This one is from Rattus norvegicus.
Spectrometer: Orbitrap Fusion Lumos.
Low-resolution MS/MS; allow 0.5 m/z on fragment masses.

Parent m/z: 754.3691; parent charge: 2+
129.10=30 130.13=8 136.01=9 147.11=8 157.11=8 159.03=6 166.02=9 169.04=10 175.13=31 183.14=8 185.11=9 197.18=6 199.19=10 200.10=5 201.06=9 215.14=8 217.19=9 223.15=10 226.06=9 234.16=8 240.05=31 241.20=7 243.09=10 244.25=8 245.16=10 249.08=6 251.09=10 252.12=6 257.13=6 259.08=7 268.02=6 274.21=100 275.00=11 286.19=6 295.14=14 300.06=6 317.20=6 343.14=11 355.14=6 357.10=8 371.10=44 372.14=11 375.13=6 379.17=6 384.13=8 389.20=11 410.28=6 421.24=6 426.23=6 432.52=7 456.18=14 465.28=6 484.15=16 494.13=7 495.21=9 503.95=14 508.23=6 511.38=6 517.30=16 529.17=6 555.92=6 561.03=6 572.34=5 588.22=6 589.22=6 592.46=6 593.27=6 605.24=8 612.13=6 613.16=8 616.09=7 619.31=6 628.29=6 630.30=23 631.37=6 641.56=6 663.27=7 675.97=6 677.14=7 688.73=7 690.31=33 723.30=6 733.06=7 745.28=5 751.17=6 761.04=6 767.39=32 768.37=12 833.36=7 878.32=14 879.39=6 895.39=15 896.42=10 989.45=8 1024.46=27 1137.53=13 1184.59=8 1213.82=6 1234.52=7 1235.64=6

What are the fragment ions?
175.13 y1, 274.21 y2, 389.20 y3, 517.30 y4, 630.30 y5, 767.39 y6, 384.13 y6^2, 895.39 y7, 1024.46 y8, 1137.53 y9, 240.05 b2, 371.10 b3, 484.15 b4, 613.16 b5, 878.32 b7, 1234.52 b10, 157.11 y1-18, 257.13 y2-17, 223.15 b2-17, 723.30 b6-18, 343.14 a3, 456.18 a4, 745.28 prec-18^2, 631.37 y5 isotope, 768.37 y6 isotope, 879.39 b7 isotope, 896.42 y7 isotope, 1235.64 b10 isotope

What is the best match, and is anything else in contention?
{"(-17.03)-QQMLEQHLQDVR": 0.99}

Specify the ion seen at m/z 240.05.
m/z 240.05 = b2; the first 2 residues (QQ), charge 1+.

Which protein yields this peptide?
Signal transducer and activator of transcription 3 (Stat3, P52631), residues 141 to 152.

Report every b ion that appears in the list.
b2, b3, b4, b5, b7 and b10.

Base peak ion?
Identity of m/z 274.21: y2 - the last 2 residues (VR), charge 1+.